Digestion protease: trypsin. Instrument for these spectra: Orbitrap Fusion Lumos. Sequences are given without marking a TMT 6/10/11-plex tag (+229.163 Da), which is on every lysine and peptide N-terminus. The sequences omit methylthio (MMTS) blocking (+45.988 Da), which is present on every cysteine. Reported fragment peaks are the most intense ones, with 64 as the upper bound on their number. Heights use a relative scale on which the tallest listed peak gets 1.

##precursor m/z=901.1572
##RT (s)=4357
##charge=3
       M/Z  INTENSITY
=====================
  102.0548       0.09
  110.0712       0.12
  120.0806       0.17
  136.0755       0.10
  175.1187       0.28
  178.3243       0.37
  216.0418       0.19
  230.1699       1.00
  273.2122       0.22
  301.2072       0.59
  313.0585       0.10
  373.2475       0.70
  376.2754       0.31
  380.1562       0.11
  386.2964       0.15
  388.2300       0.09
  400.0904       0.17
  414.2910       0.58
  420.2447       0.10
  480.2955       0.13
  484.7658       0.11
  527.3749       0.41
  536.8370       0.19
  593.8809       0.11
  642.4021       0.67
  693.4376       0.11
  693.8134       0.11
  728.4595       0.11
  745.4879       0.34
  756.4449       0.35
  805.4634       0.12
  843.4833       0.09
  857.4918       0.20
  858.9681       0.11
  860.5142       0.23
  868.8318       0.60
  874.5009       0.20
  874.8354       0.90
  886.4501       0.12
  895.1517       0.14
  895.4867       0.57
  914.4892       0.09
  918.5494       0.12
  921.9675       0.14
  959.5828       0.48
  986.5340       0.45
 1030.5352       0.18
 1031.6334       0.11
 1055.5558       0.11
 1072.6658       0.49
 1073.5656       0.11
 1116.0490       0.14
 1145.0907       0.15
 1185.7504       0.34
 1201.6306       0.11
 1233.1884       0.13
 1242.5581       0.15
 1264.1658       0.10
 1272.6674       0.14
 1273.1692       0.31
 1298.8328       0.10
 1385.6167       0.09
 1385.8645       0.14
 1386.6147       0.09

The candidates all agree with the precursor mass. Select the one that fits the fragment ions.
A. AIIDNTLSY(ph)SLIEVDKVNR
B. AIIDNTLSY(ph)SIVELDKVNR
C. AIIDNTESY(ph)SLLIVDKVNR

It is C, AIIDNTESY(ph)SLLIVDKVNR. b and y ions matched to peaks: 15 for A, 13 for B and 23 for C.

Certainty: strong
Next best: AIIDNTES(ph)YSLLIVDKVNR - very weak
Fragment matches for the leading candidate:
102.0548: E immonium
136.0755: Y immonium
175.1187: y1
216.0418: Y(ph) immonium
230.1699: cleaved tag
273.2122: a1
301.2072: b1
373.2475: y4++
386.2964: a2
388.2300: y3
414.2910: b2
480.2955: y6++
527.3749: b3
536.8370: y7++
642.4021: b4
693.4376: y10++
728.4595: y4-NH3
745.4879: y4
756.4449: b5
843.4833: y5-NH3
857.4918: b6
860.5142: y5
895.1517: p-H2O+++
895.4867: p-NH3+++
959.5828: y6
986.5340: b7
1030.5352: y15++
1055.5558: b8-H2O
1072.6658: y7
1073.5656: b8
1185.7504: y8
1264.1658: b18++
1298.8328: y9
1385.6167: b10-H2O
1385.8645: y10
1386.6147: b10-H2O M+1